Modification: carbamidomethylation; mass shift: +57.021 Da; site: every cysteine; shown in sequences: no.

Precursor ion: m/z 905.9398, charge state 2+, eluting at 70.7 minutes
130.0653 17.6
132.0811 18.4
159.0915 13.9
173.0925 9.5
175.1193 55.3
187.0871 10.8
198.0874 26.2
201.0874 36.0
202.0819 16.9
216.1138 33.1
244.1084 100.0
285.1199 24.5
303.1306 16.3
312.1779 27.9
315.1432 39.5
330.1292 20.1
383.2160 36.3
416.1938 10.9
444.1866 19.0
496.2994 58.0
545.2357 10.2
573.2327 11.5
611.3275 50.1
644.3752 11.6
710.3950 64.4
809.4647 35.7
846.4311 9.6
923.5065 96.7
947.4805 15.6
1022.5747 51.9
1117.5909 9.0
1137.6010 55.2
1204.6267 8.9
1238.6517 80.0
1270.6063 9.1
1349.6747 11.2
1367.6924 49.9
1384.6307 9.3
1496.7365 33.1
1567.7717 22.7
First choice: GWAEETDVNVVDLAHR (0.99)
Modified residues: none | Theoretical neutral mass: 1809.8646 Da | Bonds covered: 14 of 15 | Taxon: Paracoccus denitrificans | Precursor neutral mass: 1809.865 Da | Order not shown by the fragments: G1-W2
Interpreted peaks: imm(W) = 159.0915 | internal AE-CO = 173.0925 | y1 = 175.1193 | internal AE = 201.0874 | a2 = 216.1138 | b2 = 244.1084 | y2 = 312.1779 | b3 = 315.1432 | internal AEE = 330.1292 | y3 = 383.2160 | a4 = 416.1938 | b4 = 444.1866 | y4 = 496.2994 | a5 = 545.2357 | b5 = 573.2327 | y5 = 611.3275 | y6 = 710.3950 | y7 = 809.4647 | y8 = 923.5065 | y9 = 1022.5747 | y10 = 1137.6010 | y11 = 1238.6517 | y12-H2O = 1349.6747 | y12 = 1367.6924 | y13 = 1496.7365 | y14 = 1567.7717

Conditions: The sample material stems from Paracoccus denitrificans PD1222. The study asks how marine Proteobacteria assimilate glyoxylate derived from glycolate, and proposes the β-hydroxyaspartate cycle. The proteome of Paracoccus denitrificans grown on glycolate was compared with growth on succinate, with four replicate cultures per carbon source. Conditions of this sample: strain: PD1222; material: cells; time: mid-exponential phase; extract: SDS lysate, tryptic peptides (SP3). Cleaved with trypsin. Acquired on Q Exactive.